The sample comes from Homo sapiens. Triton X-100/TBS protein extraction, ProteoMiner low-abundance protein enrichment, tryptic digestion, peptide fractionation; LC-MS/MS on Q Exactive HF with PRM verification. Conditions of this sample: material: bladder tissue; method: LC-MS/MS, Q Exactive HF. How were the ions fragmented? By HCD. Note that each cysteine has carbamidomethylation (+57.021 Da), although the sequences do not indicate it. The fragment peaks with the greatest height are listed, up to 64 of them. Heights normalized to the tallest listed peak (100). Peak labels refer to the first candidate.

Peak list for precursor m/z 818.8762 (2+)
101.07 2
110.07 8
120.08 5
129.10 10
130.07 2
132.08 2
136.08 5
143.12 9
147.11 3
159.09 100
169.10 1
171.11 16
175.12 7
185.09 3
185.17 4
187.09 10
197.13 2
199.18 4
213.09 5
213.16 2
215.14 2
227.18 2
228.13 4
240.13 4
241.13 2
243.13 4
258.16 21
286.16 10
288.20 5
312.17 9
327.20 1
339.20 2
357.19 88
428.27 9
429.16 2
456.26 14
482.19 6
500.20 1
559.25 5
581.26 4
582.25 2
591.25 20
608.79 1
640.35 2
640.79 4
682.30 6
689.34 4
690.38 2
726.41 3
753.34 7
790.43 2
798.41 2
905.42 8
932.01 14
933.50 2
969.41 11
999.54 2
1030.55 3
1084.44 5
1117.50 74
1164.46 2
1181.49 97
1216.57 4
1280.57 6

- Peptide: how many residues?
  Number of residues: 14.

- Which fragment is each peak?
  143.12 (a2), 159.09 (imm(W)), 171.11 (b2), 175.12 (y1), 185.09 (int. PD-CO), 197.13 (int. VP), 213.09 (int. PD), 258.16 (int. VW-CO), 286.16 (int. VW), 357.19 (b3), 428.27 (a4), 429.16 (int. PDSE), 456.26 (b4), 482.19 (y3), 500.20 (int. PDSEA), 559.25 (y10-CH4SO^2), 581.26 (y4), 582.25 (y10-H2O^2), 591.25 (y10^2), 608.79 (y11-CH4SO^2), 640.79 (y11^2), 682.30 (y5), 689.34 (y6-CH4SO), 753.34 (y6), 905.42 (y8-CH4SO), 969.41 (y8), 1084.44 (y9), 1117.50 (y10-CH4SO), 1164.46 (y10-NH3), 1181.49 (y10), 1216.57 (y11-CH4SO), 1280.57 (y11)

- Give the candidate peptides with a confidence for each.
  AVWVPDSEATVCM(+15.99)R - 0.99